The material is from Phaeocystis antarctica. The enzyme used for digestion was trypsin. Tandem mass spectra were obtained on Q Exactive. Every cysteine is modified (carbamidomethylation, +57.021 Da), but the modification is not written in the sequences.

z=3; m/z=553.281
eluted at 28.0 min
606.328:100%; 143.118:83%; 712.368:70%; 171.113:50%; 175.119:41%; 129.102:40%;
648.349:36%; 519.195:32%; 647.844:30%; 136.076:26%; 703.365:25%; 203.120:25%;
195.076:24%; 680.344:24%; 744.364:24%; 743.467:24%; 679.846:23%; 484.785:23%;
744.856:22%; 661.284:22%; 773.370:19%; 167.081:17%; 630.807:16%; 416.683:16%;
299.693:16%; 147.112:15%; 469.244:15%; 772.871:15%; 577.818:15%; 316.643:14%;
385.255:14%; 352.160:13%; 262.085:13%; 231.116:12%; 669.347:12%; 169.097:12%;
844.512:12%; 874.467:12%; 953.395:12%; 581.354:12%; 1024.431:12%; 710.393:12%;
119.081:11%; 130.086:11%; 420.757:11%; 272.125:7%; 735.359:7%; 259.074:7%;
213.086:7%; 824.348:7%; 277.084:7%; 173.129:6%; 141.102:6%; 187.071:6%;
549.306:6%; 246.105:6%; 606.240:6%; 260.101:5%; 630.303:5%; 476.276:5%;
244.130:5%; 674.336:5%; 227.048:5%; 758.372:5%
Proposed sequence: AVEM(+15.99)GGEQLEGRPIR
Posterior probability: 99%
Alternatives: none found
Modifications: oxidation on M4; Theoretical neutral mass: 1656.8254 Da; Explained intensity: 51%; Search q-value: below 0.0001; Protein: RRM domain-containing protein (PANT1444_LOCUS19668, A0A7S0I2A3); Protein's organism: Phaeocystis antarctica; Observed mass: 1656.821 Da; Order not fixed by the main ion series: A1-V2, L9-E10, G11-R12, P13-I14
Interpreted peaks:
- 143.12: a2
- 171.11: b2
- 175.12: y1
- 262.09: internal M(+15.99)GG
- 299.69: y5 2+
- 385.26: y3
- 420.76: y7 2+
- 476.28: y8-NH3 2+
- 484.79: y8 2+
- 549.31: y9 2+
- 577.82: y10 2+
- 581.35: y5-NH3
- 606.33: y11 2+
- 647.84: y12-CH4SO 2+
- 648.35: y12-CH4SO 2+ 13C
- 679.85: y12 2+
- 680.34: y12 2+ 13C
- 710.39: y6-NH3
- 712.37: y13-CH4SO 2+
- 735.36: y13-H2O 2+
- 744.36: y13 2+